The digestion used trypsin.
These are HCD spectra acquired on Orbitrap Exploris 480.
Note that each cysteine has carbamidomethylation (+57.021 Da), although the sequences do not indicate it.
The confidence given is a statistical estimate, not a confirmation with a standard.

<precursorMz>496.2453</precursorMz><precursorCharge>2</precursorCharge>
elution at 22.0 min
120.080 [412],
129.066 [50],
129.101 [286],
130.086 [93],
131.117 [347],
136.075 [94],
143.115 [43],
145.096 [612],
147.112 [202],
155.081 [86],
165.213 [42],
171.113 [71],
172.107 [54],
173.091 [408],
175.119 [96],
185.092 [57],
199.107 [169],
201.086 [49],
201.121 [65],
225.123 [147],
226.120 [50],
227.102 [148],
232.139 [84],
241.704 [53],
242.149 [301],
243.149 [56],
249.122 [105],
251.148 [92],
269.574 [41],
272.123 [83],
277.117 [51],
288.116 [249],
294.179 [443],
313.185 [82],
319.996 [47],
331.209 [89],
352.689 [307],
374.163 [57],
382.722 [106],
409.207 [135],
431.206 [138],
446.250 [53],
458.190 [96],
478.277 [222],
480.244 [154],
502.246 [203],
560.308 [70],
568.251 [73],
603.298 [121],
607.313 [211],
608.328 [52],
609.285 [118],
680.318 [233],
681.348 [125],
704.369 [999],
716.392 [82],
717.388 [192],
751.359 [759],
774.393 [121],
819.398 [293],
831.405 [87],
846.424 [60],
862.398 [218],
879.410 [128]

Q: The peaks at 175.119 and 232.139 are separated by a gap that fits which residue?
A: The two peaks differ by 57.020; this matches glycine (G), residue mass 57.021.

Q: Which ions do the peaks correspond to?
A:
175.119: y1+
232.139: y2+
331.209: y3+
478.277: y4+
607.313: y5+
704.369: y6+
352.689: y6++
819.398: y7+
173.091: b2+
288.116: b3+
155.081: b2-H2O+
145.096: a2+
120.080: F immonium

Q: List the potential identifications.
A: TADPEFVGR
Confidence in the match: 0.99

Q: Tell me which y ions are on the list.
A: y1, y2, y3, y4, y5, y6 and y7.

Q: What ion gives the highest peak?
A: m/z 704.369 corresponds to y6+, i.e. the last 6 residues (PEFVGR), charge 1+.